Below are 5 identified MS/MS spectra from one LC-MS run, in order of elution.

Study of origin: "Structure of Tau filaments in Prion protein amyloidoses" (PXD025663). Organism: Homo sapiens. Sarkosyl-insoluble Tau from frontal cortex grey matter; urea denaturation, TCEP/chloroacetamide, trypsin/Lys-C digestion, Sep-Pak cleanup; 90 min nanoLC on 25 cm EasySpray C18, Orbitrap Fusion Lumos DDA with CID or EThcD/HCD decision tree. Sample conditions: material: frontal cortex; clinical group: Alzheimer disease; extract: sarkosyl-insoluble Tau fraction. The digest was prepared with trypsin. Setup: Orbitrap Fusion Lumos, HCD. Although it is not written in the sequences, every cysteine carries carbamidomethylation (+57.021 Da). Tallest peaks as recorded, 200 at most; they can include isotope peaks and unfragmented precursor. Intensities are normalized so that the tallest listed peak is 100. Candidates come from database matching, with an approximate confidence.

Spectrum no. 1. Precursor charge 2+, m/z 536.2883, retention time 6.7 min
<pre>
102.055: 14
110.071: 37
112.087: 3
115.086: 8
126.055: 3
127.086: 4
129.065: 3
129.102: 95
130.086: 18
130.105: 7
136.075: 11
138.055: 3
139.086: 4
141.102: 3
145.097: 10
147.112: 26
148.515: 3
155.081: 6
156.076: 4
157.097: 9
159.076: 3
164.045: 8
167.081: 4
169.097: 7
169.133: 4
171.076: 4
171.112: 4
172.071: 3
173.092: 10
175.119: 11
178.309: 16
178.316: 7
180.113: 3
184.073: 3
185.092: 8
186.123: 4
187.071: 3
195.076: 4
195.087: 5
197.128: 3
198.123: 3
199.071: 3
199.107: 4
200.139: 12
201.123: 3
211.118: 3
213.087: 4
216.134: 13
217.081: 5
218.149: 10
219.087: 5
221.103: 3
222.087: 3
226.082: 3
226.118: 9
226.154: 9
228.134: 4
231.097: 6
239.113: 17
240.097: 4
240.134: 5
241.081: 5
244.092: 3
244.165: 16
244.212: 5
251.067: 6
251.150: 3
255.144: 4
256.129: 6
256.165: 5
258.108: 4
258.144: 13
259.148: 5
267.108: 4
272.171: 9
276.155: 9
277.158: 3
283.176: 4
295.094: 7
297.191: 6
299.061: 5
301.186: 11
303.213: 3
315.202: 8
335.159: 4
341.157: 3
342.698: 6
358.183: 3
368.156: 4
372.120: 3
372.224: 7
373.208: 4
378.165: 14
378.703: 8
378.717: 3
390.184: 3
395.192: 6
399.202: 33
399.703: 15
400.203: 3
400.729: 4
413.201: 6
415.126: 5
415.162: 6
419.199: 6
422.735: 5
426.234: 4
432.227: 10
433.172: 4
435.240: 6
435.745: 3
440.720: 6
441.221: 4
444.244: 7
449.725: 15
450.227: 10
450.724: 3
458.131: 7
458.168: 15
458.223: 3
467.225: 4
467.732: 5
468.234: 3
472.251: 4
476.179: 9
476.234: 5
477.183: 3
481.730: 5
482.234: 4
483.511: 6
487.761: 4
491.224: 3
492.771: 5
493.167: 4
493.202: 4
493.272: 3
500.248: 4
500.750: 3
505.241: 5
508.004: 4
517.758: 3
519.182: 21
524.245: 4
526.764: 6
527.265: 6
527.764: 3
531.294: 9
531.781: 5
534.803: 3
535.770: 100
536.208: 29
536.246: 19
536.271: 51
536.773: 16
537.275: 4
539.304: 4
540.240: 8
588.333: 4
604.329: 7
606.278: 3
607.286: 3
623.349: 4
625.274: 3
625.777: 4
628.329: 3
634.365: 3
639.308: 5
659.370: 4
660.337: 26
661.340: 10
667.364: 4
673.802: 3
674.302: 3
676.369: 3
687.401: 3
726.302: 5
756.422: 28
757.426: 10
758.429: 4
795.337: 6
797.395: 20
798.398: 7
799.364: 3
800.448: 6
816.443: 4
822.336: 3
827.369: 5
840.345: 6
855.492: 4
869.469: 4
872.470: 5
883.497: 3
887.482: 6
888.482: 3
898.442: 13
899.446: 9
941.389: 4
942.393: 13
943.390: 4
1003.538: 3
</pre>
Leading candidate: SPAEVKSPEK
Estimated probability: 0.90
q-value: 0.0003 | Species: Homo sapiens | Precursor neutral mass: 1070.562 Da
What each peak is: 102.06 = imm E; 129.10 = y(1)-H2O; 130.09 = y(1)-NH3; 130.11 = y(1)-H2O M+1; 147.11 = y(1); 157.10 = a(2); 167.08 = b(2)-H2O; 185.09 = b(2); 228.13 = a(3); 256.13 = b(3); 258.14 = y(2)-H2O; 259.15 = y(2)-H2O M+1; 276.16 = y(2); 277.16 = y(2) M+1; 373.21 = y(3); 435.24 = y(8)-H2O 2+; 435.75 = y(8)-H2O 2+ M+1; 444.24 = y(8) 2+; 492.77 = y(9) 2+; 493.27 = y(9) 2+ M+1; 588.33 = y(5); 687.40 = y(6); 816.44 = y(7); 869.47 = y(8)-H2O; 887.48 = y(8); 888.48 = y(8) M+1

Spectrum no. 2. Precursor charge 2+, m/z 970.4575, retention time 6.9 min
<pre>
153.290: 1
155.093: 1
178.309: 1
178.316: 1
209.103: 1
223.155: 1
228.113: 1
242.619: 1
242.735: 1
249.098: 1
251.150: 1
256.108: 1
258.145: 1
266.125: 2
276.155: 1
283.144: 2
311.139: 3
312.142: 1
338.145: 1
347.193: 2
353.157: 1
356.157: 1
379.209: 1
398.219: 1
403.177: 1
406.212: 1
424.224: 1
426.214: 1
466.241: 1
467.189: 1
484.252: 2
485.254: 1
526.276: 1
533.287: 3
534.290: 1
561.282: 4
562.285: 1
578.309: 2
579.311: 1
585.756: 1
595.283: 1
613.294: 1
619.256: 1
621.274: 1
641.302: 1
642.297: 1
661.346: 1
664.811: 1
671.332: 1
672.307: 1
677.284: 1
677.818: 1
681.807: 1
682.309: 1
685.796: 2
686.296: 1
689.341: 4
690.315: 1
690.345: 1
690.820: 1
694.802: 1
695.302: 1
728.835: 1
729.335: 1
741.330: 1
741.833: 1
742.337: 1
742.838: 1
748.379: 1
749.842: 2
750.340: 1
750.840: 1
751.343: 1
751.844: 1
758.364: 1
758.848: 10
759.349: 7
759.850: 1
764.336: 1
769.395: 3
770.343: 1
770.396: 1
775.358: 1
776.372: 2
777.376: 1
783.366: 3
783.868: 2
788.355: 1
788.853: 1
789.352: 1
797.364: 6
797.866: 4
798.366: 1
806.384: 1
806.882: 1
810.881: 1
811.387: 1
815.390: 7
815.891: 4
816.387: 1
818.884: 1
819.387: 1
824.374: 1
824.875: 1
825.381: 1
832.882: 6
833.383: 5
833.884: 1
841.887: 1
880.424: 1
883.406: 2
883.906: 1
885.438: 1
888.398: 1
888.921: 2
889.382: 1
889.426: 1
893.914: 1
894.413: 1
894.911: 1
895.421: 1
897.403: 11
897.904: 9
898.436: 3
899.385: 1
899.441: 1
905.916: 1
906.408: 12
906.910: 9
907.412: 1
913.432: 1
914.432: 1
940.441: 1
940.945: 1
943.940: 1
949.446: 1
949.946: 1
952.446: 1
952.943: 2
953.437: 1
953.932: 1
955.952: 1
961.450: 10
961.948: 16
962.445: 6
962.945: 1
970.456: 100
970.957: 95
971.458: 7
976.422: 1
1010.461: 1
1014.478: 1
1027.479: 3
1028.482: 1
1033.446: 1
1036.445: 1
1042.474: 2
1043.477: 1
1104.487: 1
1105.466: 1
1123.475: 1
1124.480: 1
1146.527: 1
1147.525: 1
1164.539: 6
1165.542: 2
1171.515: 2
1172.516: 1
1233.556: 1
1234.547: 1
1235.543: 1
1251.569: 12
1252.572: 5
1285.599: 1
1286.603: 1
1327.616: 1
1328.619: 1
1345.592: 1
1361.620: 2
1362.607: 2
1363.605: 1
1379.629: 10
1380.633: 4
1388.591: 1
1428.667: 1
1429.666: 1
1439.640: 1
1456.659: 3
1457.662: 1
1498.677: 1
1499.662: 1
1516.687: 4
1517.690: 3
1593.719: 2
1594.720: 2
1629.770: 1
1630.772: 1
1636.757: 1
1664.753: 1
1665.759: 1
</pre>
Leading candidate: YFLHQSHEEREHAEK
Estimated probability: 0.99
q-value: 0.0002 | Species: Homo sapiens | Precursor neutral mass: 1938.900 Da
What each peak is: 209.10 = int(HA); 223.16 = int(LH-CO); 251.15 = int(LH); 258.15 = y(2)-H2O; 266.13 = int(HQ); 276.16 = y(2); 283.14 = a(2); 311.14 = b(2); 312.14 = b(2) M+1; 338.15 = int(EHA); 347.19 = y(3); 353.16 = int(HQS); 379.21 = int(LHQ); 398.22 = int(FLH); 406.21 = b(3)-H2O; 424.22 = b(3); 466.24 = y(4)-H2O; 467.19 = int(EHAE); 484.25 = y(4); 485.25 = y(4) M+1; 526.28 = int(FLHQ); 533.29 = a(4); 534.29 = a(4) M+1; 561.28 = b(4); 562.29 = b(4) M+1; 595.28 = y(5)-H2O; 613.29 = y(5); 661.35 = a(5); 671.33 = b(5)-H2O; 681.81 = y(11)-NH3 2+; 682.31 = y(11)-NH3 2+ M+1; 689.34 = b(5); 690.32 = y(11) 2+; 690.35 = b(5) M+1; 690.82 = y(11) 2+ M+1; 728.84 = b(11) 2+; 729.34 = b(11) 2+ M+1; 748.38 = a(6); 749.84 = y(12)-H2O 2+; 750.34 = y(12)-H2O 2+ M+1; 750.84 = y(12)-H2O 2+ M+2; 758.36 = b(6)-H2O; 758.85 = y(12) 2+; 759.35 = y(12) 2+ M+1; 759.85 = y(12) 2+ M+2; 769.40 = y(6); 770.40 = y(6) M+1; 776.37 = b(6); 777.38 = b(6) M+1; 788.36 = b(12)-H2O 2+; 788.85 = b(12)-NH3 2+; 789.35 = b(12)-NH3 2+ M+1; 797.36 = b(12) 2+; 797.87 = b(12) 2+ M+1; 798.37 = b(12) 2+ M+2; 806.38 = y(13)-H2O 2+; 806.88 = y(13)-NH3 2+; 815.39 = y(13) 2+; 815.89 = y(13) 2+ M+1; 816.39 = y(13) 2+ M+2; 824.37 = b(13)-NH3 2+; 824.88 = b(13)-NH3 2+ M+1; 825.38 = b(13)-NH3 2+ M+2; 832.88 = b(13) 2+; 833.38 = b(13) 2+ M+1; 833.88 = b(13) 2+ M+2; 880.42 = y(7)-H2O; 885.44 = a(7); 888.40 = b(14)-H2O 2+; 888.92 = y(14) 2+; 889.43 = y(14) 2+ M+1; 895.42 = b(7)-H2O; 897.40 = b(14) 2+; 897.90 = b(14) 2+ M+1; 898.44 = y(7); 899.44 = y(7) M+1; 913.43 = b(7); 914.43 = b(7) M+1; 961.45 = precursor-H2O 2+; 961.95 = precursor-NH3 2+; 962.45 = precursor-NH3 2+ M+1; 962.95 = precursor-NH3 2+ M+2; 970.46 = precursor 2+; 970.96 = precursor 2+ M+1; 971.46 = precursor 2+ M+2; 1010.46 = y(8)-NH3; 1014.48 = a(8); 1027.48 = y(8); 1028.48 = y(8) M+1; 1042.47 = b(8); 1043.48 = b(8) M+1; 1146.53 = y(9)-H2O; 1147.53 = y(9)-H2O M+1; 1164.54 = y(9); 1165.54 = y(9) M+1; 1171.52 = b(9); 1172.52 = b(9) M+1; 1233.56 = y(10)-H2O; 1251.57 = y(10); 1252.57 = y(10) M+1; 1327.62 = b(10); 1328.62 = b(10) M+1; 1361.62 = y(11)-H2O; 1362.61 = y(11)-NH3; 1363.61 = y(11)-NH3 M+1; 1379.63 = y(11); 1380.63 = y(11) M+1; 1428.67 = a(11); 1429.67 = a(11) M+1; 1439.64 = b(11)-NH3; 1456.66 = b(11); 1457.66 = b(11) M+1; 1498.68 = y(12)-H2O; 1499.66 = y(12)-NH3; 1516.69 = y(12); 1517.69 = y(12) M+1; 1593.72 = b(12); 1594.72 = b(12) M+1; 1629.77 = y(13); 1630.77 = y(13) M+1; 1636.76 = a(13); 1664.75 = b(13); 1665.76 = b(13) M+1

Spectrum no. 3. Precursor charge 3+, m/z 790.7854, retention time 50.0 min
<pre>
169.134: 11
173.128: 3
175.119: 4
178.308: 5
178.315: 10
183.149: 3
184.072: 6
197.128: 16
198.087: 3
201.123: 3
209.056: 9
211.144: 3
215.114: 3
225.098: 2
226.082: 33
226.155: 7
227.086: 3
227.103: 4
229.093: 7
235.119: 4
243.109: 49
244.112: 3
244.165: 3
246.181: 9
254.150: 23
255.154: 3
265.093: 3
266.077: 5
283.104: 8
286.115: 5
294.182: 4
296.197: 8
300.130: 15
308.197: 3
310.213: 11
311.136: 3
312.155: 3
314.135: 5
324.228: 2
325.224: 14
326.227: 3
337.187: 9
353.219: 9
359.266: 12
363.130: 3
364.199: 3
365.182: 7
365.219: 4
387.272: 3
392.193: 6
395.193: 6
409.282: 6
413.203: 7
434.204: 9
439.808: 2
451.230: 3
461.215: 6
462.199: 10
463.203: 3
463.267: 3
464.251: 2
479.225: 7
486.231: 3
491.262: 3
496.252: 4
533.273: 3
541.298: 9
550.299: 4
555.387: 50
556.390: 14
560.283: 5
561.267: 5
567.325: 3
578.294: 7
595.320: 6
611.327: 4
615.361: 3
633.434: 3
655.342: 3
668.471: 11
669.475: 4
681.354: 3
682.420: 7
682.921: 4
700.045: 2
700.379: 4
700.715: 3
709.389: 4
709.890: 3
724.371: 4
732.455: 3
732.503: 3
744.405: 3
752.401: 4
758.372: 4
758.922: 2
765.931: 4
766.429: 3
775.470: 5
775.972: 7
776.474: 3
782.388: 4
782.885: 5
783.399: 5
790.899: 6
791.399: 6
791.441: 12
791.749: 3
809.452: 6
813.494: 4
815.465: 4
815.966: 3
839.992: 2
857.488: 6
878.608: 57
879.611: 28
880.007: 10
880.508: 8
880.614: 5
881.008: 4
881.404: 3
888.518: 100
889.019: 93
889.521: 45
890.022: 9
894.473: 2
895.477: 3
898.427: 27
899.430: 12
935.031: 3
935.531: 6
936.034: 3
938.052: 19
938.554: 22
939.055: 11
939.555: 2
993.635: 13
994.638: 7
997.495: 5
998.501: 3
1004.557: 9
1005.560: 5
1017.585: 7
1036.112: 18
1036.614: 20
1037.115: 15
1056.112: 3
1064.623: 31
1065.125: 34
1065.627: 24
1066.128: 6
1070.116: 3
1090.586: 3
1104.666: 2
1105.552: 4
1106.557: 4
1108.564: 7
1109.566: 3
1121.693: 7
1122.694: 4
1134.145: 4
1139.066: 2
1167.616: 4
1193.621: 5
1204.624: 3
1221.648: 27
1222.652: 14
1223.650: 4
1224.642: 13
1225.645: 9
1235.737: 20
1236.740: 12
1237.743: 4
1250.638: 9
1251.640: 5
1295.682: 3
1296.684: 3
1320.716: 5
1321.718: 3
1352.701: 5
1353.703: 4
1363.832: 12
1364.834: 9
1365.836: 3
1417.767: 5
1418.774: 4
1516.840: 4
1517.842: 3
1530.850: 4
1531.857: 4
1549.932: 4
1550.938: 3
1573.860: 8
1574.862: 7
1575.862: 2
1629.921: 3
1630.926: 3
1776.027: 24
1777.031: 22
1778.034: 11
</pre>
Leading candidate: NQGPVVPESVKNQDPILPVLVK
Estimated probability: 0.99
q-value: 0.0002 | Species: Homo sapiens | Precursor neutral mass: 2369.334 Da
What each peak is: 169.13 = int(PV-CO); 183.15 = int(PI-CO); 197.13 = int(PV); 211.14 = int(PI); 215.11 = a(2); 225.10 = b(2)-H2O; 226.08 = b(2)-NH3; 227.09 = b(2)-NH3 M+1; 227.10 = int(PE); 243.11 = b(2); 244.11 = b(2) M+1; 246.18 = y(2); 254.15 = int(GPV); 255.15 = int(GPV) M+1; 283.10 = b(3)-NH3; 296.20 = int(PVV); 300.13 = b(3); 310.21 = int(LPV); 314.14 = int(PES); 324.23 = int(PIL); 353.22 = int(GPVV); 359.27 = y(3); 409.28 = int(PVLV); 413.20 = int(VPES); 439.81 = y(8) 2+; 479.23 = b(5)-NH3; 486.23 = int(KNQD); 496.25 = b(5); 541.30 = int(PESVK); 555.39 = y(5); 556.39 = y(5) M+1; 567.33 = a(6); 578.29 = b(6)-NH3; 595.32 = b(6); 633.43 = int(PILPVL); 655.34 = int(PESVKN); 668.47 = y(6); 669.48 = y(6) M+1; 682.42 = y(12) 2+; 682.92 = y(12) 2+ M+1; 775.47 = y(14) 2+; 775.97 = y(14) 2+ M+1; 776.47 = y(14) 2+ M+2; 839.99 = y(15) 2+; 878.61 = y(8); 879.61 = y(8) M+1; 880.01 = y(16)-NH3 2+; 880.51 = y(16)-NH3 2+ M+1; 880.61 = y(8) M+2; 881.01 = y(16)-NH3 2+ M+2; 888.52 = y(16) 2+; 889.02 = y(16) 2+ M+1; 889.52 = y(16) 2+ M+2; 890.02 = y(16) 2+ M+3; 938.05 = y(17) 2+; 938.55 = y(17) 2+ M+1; 939.06 = y(17) 2+ M+2; 939.56 = y(17) 2+ M+3; 993.64 = y(9); 994.64 = y(9) M+1; 1036.11 = y(19) 2+; 1036.61 = y(19) 2+ M+1; 1037.12 = y(19) 2+ M+2; 1056.11 = y(20)-NH3 2+; 1064.62 = y(20) 2+; 1065.13 = y(20) 2+ M+1; 1065.63 = y(20) 2+ M+2; 1066.13 = y(20) 2+ M+3; 1104.67 = y(10)-NH3; 1121.69 = y(10); 1122.69 = y(10) M+1; 1235.74 = y(11); 1236.74 = y(11) M+1; 1237.74 = y(11) M+2; 1363.83 = y(12); 1364.83 = y(12) M+1; 1365.84 = y(12) M+2; 1549.93 = y(14); 1550.94 = y(14) M+1; 1776.03 = y(16); 1777.03 = y(16) M+1; 1778.03 = y(16) M+2

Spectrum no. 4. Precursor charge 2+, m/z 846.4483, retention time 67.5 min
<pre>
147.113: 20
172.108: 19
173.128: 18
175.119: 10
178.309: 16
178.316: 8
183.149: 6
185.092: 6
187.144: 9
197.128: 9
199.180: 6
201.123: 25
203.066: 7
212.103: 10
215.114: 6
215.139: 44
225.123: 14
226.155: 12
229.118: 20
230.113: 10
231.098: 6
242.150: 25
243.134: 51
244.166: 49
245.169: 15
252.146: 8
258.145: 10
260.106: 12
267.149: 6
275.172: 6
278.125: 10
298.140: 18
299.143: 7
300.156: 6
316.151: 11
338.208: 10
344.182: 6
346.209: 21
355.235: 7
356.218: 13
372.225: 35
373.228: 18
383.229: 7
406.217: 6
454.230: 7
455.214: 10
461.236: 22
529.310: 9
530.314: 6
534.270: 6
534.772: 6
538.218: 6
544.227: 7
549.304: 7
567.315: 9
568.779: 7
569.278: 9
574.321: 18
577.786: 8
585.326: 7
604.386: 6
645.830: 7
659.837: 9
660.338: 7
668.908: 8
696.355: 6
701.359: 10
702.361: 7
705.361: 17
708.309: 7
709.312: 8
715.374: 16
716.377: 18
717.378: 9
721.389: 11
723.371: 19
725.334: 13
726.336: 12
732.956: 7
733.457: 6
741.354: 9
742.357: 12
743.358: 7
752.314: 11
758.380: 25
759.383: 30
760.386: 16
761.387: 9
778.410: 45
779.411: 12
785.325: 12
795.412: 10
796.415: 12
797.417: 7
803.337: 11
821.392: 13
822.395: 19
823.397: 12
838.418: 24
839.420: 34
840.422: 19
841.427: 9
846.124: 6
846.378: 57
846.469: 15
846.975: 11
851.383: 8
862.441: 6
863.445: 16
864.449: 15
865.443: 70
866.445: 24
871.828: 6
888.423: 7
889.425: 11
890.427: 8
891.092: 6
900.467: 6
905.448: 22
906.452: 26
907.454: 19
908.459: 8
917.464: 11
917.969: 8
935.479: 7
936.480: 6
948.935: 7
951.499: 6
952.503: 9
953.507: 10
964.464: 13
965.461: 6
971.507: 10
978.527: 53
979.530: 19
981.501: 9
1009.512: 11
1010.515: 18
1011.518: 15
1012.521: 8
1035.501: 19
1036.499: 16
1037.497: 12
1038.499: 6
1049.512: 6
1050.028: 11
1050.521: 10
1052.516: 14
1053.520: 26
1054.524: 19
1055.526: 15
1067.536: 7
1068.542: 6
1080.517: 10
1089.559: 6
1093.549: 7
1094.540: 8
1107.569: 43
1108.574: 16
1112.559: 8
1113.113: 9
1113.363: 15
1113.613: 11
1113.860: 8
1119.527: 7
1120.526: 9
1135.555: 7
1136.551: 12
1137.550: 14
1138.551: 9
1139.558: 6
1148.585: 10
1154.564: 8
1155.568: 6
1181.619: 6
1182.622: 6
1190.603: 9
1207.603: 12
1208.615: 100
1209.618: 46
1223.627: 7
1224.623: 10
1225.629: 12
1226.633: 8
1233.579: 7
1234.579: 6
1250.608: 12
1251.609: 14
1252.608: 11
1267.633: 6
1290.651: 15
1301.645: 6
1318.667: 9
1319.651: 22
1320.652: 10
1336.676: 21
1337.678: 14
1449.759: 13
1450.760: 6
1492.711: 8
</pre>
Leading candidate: ELLQTELSGFLDAQK
Estimated probability: 0.99
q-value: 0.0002 | Species: Homo sapiens | Precursor neutral mass: 1690.882 Da
What each peak is: 147.11 = y(1); 215.14 = a(2); 225.12 = b(2)-H2O; 243.13 = b(2); 258.15 = y(2)-NH3; 275.17 = y(2); 300.16 = int(LDA); 338.21 = b(3)-H2O; 344.18 = int(TEL); 346.21 = y(3); 355.24 = int(LLQ); 356.22 = b(3); 461.24 = y(4); 567.32 = b(5)-H2O; 574.32 = y(5); 585.33 = b(5); 659.84 = y(12)-H2O 2+; 660.34 = y(12)-H2O 2+ M+1; 696.36 = b(6)-H2O; 716.38 = y(13)-H2O 2+; 721.39 = y(6); 778.41 = y(7); 779.41 = y(7) M+1; 865.44 = y(8); 866.45 = y(8) M+1; 971.51 = b(9); 978.53 = y(9); 979.53 = y(9) M+1; 1089.56 = y(10)-H2O; 1107.57 = y(10); 1108.57 = y(10) M+1; 1190.60 = y(11)-H2O; 1208.62 = y(11); 1209.62 = y(11) M+1; 1318.67 = y(12)-H2O; 1319.65 = y(12)-NH3; 1320.65 = y(12)-NH3 M+1; 1336.68 = y(12); 1337.68 = y(12) M+1; 1449.76 = y(13); 1450.76 = y(13) M+1

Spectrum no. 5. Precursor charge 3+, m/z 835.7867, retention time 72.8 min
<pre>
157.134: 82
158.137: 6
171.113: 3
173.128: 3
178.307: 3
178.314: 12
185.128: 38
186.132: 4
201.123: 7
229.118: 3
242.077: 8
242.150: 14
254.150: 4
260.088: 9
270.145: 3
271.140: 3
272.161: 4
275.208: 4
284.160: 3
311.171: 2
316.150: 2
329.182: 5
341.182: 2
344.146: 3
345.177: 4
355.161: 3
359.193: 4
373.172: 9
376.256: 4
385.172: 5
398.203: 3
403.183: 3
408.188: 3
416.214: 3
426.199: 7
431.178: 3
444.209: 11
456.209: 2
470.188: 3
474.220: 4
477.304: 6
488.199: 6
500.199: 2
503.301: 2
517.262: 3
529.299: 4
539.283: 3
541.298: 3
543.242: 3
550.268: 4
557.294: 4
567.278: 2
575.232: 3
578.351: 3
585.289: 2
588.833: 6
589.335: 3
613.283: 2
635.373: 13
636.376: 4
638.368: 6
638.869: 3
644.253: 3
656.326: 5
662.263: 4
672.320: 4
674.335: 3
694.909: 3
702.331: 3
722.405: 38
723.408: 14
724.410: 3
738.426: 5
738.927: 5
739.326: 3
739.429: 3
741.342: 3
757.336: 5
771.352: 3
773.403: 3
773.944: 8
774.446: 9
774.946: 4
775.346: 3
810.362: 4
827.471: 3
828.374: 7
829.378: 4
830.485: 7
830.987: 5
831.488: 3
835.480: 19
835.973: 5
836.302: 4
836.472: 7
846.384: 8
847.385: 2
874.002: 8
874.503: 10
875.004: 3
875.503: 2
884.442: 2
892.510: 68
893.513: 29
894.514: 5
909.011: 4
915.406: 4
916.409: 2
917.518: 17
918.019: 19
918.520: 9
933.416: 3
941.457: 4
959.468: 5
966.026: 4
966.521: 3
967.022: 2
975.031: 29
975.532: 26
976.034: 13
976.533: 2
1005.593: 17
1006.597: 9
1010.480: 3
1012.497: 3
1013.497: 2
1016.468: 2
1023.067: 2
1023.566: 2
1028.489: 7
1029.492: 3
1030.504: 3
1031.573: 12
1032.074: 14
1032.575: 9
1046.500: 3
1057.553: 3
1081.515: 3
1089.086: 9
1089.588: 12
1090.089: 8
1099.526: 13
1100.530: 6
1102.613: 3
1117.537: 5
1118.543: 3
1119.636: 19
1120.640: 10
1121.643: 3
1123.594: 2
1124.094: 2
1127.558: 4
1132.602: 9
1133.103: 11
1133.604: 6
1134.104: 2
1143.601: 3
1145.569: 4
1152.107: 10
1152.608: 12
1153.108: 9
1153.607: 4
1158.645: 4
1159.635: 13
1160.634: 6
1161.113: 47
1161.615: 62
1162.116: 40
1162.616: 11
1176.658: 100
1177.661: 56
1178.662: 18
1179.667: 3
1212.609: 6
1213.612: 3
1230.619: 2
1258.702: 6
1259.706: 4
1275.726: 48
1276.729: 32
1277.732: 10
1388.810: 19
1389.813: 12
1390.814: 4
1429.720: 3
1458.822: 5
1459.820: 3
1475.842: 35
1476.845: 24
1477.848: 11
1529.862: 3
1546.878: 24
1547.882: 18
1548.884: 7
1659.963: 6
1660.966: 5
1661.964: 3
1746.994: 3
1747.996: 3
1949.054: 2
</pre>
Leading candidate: ALGSDLDSSLASLVGNLGISGTTTKK
Estimated probability: 0.99
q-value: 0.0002 | Species: Homo sapiens | Precursor neutral mass: 2504.338 Da
What each peak is: 157.13 = a(2); 158.14 = a(2) M+1; 171.11 = int(LG); 173.13 = int(SL-CO); 185.13 = b(2); 186.13 = b(2) M+1; 201.12 = int(SL); 229.12 = int(DL); 242.08 = int(GSD-H2O); 242.15 = b(3); 254.15 = int(SLA-H2O); 260.09 = int(GSD); 271.14 = int(VGN); 272.16 = int(SLA); 275.21 = y(2); 311.17 = b(4)-H2O; 316.15 = int(SDL); 329.18 = b(4); 344.15 = int(DLD); 359.19 = int(SSLA); 373.17 = int(LGSD); 376.26 = y(3); 403.18 = int(LDSS); 416.21 = a(5); 426.20 = b(5)-H2O; 431.18 = int(SDLD); 444.21 = b(5); 477.30 = y(4); 503.30 = y(10) 2+; 529.30 = a(6); 539.28 = b(6)-H2O; 557.29 = b(6); 578.35 = y(5); 588.83 = y(12) 2+; 589.34 = y(12) 2+ M+1; 635.37 = y(6); 636.38 = y(6) M+1; 638.37 = y(13) 2+; 638.87 = y(13) 2+ M+1; 672.32 = b(7); 694.91 = y(14) 2+; 722.41 = y(7); 723.41 = y(7) M+1; 724.41 = y(7) M+2; 738.43 = y(15) 2+; 738.93 = y(15) 2+ M+1; 739.43 = y(15) 2+ M+2; 741.34 = b(8)-H2O; 773.94 = y(16) 2+; 774.45 = y(16) 2+ M+1; 774.95 = y(16) 2+ M+2; 828.37 = b(9)-H2O; 829.38 = b(9)-H2O M+1; 830.49 = y(17) 2+; 830.99 = y(17) 2+ M+1; 831.49 = y(17) 2+ M+2; 846.38 = b(9); 847.39 = b(9) M+1; 874.00 = y(18) 2+; 874.50 = y(18) 2+ M+1; 875.00 = y(18) 2+ M+2; 875.50 = y(18) 2+ M+3; 892.51 = y(9); 893.51 = y(9) M+1; 894.51 = y(9) M+2; 909.01 = y(19)-NH3 2+; 917.52 = y(19) 2+; 918.02 = y(19) 2+ M+1; 918.52 = y(19) 2+ M+2; 941.46 = b(10)-H2O; 959.47 = b(10); 966.03 = y(20)-H2O 2+; 966.52 = y(20)-H2O 2+ M+1; 967.02 = y(20)-H2O 2+ M+2; 975.03 = y(20) 2+; 975.53 = y(20) 2+ M+1; 976.03 = y(20) 2+ M+2; 976.53 = y(20) 2+ M+3; 1005.59 = y(10); 1006.60 = y(10) M+1; 1012.50 = b(11)-H2O; 1013.50 = b(11)-H2O M+1; 1023.07 = y(21)-NH3 2+; 1023.57 = y(21)-NH3 2+ M+1; 1030.50 = b(11); 1031.57 = y(21) 2+; 1032.07 = y(21) 2+ M+1; 1032.58 = y(21) 2+ M+2; 1089.09 = y(22) 2+; 1089.59 = y(22) 2+ M+1; 1090.09 = y(22) 2+ M+2; 1099.53 = b(12)-H2O; 1100.53 = b(12)-H2O M+1; 1102.61 = y(11)-NH3; 1117.54 = b(12); 1118.54 = b(12) M+1; 1119.64 = y(11); 1120.64 = y(11) M+1; 1121.64 = y(11) M+2; 1123.59 = y(23)-H2O 2+; 1124.09 = y(23)-H2O 2+ M+1; 1132.60 = y(23) 2+; 1133.10 = y(23) 2+ M+1; 1133.60 = y(23) 2+ M+2; 1134.10 = y(23) 2+ M+3; 1152.11 = y(24)-H2O 2+; 1152.61 = y(24)-H2O 2+ M+1; 1153.11 = y(24)-H2O 2+ M+2; 1153.61 = y(24)-H2O 2+ M+3; 1158.65 = y(12)-H2O; 1159.64 = y(12)-NH3; 1160.63 = y(12)-NH3 M+1; 1161.11 = y(24) 2+; 1161.62 = y(24) 2+ M+1; 1162.12 = y(24) 2+ M+2; 1162.62 = y(24) 2+ M+3; 1176.66 = y(12); 1177.66 = y(12) M+1; 1178.66 = y(12) M+2; 1179.67 = y(12) M+3; 1212.61 = b(13)-H2O; 1213.61 = b(13)-H2O M+1; 1230.62 = b(13); 1258.70 = y(13)-NH3; 1259.71 = y(13)-NH3 M+1; 1275.73 = y(13); 1276.73 = y(13) M+1; 1277.73 = y(13) M+2; 1388.81 = y(14); 1389.81 = y(14) M+1; 1390.81 = y(14) M+2; 1458.82 = y(15)-NH3; 1459.82 = y(15)-NH3 M+1; 1475.84 = y(15); 1476.85 = y(15) M+1; 1477.85 = y(15) M+2; 1529.86 = y(16)-NH3; 1546.88 = y(16); 1547.88 = y(16) M+1; 1548.88 = y(16) M+2; 1659.96 = y(17); 1660.97 = y(17) M+1; 1661.96 = y(17) M+2; 1746.99 = y(18); 1748.00 = y(18) M+1; 1949.05 = y(20)